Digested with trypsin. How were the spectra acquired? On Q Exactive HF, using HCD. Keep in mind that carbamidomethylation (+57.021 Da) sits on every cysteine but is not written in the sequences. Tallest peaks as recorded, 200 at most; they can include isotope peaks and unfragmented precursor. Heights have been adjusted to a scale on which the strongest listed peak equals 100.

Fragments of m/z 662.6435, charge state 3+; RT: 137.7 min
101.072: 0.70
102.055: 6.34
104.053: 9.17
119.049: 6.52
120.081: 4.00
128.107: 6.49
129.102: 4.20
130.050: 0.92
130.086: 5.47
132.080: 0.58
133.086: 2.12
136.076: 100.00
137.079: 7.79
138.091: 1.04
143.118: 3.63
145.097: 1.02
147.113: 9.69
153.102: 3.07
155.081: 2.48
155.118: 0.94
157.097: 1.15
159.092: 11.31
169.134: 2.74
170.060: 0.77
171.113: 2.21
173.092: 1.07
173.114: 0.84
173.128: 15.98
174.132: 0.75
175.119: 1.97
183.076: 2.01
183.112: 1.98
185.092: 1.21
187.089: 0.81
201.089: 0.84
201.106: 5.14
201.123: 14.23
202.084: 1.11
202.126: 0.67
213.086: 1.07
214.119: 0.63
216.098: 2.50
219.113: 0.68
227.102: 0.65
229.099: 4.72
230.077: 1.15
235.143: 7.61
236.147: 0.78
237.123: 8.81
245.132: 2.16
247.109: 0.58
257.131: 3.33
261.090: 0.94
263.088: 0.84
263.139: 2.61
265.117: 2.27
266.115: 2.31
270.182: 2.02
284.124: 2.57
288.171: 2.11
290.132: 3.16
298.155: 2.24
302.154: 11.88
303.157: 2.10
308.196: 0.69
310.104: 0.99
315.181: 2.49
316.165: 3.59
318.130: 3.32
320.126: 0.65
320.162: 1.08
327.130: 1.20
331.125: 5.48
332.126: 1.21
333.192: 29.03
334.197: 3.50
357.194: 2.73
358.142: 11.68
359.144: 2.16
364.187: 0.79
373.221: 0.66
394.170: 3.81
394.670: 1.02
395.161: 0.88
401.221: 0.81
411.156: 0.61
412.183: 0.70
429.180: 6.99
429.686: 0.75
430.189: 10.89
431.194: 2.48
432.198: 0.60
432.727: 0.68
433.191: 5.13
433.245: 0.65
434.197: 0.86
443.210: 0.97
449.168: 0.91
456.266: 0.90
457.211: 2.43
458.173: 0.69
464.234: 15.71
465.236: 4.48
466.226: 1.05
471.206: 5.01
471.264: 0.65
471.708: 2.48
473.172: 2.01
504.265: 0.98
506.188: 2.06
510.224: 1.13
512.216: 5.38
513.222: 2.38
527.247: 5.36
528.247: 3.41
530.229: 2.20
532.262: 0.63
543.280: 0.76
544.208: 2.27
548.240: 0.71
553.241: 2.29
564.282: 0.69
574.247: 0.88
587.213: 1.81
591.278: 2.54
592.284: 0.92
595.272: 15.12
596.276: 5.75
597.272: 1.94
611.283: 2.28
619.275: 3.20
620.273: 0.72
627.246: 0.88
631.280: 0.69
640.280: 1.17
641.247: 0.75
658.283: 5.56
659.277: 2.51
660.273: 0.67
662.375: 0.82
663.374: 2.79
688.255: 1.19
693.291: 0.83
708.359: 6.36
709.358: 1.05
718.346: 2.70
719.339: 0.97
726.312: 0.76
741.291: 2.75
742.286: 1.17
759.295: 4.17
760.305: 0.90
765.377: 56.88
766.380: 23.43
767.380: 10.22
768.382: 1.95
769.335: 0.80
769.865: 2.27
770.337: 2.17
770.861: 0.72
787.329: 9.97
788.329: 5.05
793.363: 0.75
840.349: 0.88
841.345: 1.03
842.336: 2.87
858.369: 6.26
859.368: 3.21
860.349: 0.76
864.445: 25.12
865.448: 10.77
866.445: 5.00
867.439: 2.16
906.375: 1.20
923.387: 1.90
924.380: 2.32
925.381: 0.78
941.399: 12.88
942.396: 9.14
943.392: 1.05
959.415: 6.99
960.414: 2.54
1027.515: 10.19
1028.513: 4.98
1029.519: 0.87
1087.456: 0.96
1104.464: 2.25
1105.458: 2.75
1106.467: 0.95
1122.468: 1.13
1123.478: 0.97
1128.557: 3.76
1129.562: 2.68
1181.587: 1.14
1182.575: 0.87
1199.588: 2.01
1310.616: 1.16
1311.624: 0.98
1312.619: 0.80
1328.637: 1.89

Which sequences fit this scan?
VTNDPMEATYVGIMMWK (confidence 99%)

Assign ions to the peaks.
136.076	immonium Y
765.377	y6
333.192	y2
864.445	y7
766.380	y6 iso1
173.128	a2
464.234	y3
595.272	y4
201.123	b2
941.399	b9-H2O
302.154	internal GIM
358.142	internal PME
159.092	immonium W
430.189	b4
865.448	y7 iso1
767.380	y6 iso2
1027.515	y8
787.329	b7
147.113	y1
104.053	immonium M
942.396	b9-H2O iso1
237.123	internal TY-CO
137.079	immonium Y iso1
235.143	internal YV-CO
429.180	internal PMEA
959.415	b9
708.359	y5
102.055	immonium E
858.369	b8
596.276	y4 iso1
658.283	b6
331.125	internal TND
130.086	y1-NH3
527.247	b5
201.106	internal PM-CO
433.191	internal GIMM
788.329	b7 iso1
866.445	y7 iso2
1028.513	y8 iso1
229.099	internal PM
465.236	y3 iso1
129.102	y1-H2O
1128.557	y9
143.118	internal GI-CO
316.165	y2-NH3
334.197	y2 iso1
528.247	b5 iso1
318.130	internal MW
859.368	b8 iso1
290.132	internal MW-CO
1105.458	b10-NH3
1129.562	y9 iso1
263.139	internal YV
960.414	b9 iso1
216.098	internal TN
315.181	y2-H2O
431.194	b4 iso1
155.081	internal AT-H2O
265.117	internal TY
769.865	y13-H2O^2+
1104.464	b10-H2O
171.113	internal GI
530.229	internal PMEAT
245.132	internal IM
359.144	internal PME iso1
303.157	internal GIM iso1
270.182	internal VGI
473.172	internal DPME
183.076	internal EA-H2O
1199.588	y10
183.112	b2-H2O
768.382	y6 iso3
1328.637	y11
185.092	internal DP-CO
332.126	internal MEA
327.130	internal NDP
640.280	b6-H2O
1310.616	y11-H2O
230.077	internal ND
157.097	internal VG
1181.587	y10-H2O
510.224	b5-NH3
1122.468	b10
202.084	internal ND-CO
320.162	internal YVG
213.086	internal DP
173.092	internal AT
709.358	y5 iso1
943.392	b9-H2O iso2
841.345	b8-NH3
145.097	internal AT-CO
1311.624	y11-H2O iso1
1123.478	b10 iso1
1106.467	b10-NH3 iso1
261.090	internal ME
449.168	internal MMW
840.349	b8-H2O
1029.519	y8 iso2
1182.575	y10-NH3
434.197	internal GIMM iso1
201.089	internal EA
263.088	internal MM
693.291	internal PMEATY
401.221	internal VGIM
1312.619	y11-H2O iso2
364.187	internal TYV
236.147	internal YV-CO iso1
174.132	a2 iso1
412.183	b4-H2O
458.173	internal NDPM
432.727	y7^2+
202.126	b2 iso1
433.245	internal YVGI
432.198	b4 iso2
247.109	internal TY-H2O

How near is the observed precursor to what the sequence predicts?
Calculated m/z: 662.6438; error: -0.5 ppm.

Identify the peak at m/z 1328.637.
At m/z 1328.637: y11, corresponding to the last 11 residues (EATYVGIMMWK), charge 1+.